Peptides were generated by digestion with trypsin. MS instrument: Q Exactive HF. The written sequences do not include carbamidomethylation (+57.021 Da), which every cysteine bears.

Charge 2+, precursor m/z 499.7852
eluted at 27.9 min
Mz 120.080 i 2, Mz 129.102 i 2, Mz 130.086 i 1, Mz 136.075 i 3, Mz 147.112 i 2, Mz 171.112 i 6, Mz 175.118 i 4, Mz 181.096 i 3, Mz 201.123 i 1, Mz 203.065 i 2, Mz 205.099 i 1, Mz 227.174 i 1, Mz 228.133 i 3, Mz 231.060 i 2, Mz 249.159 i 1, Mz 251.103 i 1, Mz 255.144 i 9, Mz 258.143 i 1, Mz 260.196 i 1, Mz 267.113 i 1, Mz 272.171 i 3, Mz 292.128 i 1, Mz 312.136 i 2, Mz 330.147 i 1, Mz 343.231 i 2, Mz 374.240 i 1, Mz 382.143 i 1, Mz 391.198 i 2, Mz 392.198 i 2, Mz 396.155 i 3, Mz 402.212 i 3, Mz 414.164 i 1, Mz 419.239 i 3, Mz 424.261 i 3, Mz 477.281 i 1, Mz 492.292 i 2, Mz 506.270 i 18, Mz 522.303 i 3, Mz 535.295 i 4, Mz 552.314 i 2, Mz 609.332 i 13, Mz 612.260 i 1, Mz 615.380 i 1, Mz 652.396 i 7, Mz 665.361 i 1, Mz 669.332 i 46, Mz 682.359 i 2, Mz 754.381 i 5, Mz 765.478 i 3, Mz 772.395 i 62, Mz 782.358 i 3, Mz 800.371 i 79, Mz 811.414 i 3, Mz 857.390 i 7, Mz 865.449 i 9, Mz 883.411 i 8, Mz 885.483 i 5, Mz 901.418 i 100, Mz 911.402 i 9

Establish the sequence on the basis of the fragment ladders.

From precursor m/z 499.7852 and charge 2+, the neutral mass comes to 997.556 Da.

y series from the C-terminal end, starting value H2O + H+ (19.018):
y1 175.118: +156.100 = R
y ion 522.303: +347.185 = residues not identified by this step
y ion 609.332: +87.029 = S
y ion 772.395: +163.063 = Y
y ion 885.483: +113.088 = L/I
End of the y ladder to MH+: 113.08 = L/I

Together the steps give LLYS<gap 347.185>R, with each open stretch written as its mass. Read L as L or I.

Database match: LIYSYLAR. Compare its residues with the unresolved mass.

The gap of 347.185 is YLA, calculated 347.185.
Peptide mass: 997.560 Da (calculated).

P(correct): 0.99
Identified fragments:
175.118 y_1
522.303 y_4
609.332 y_5
772.395 y_6
885.483 y_7
227.174 b_2
754.381 y_6-H2O
396.155 int. YSY-H2O
414.164 int. YSY
136.075 imm Y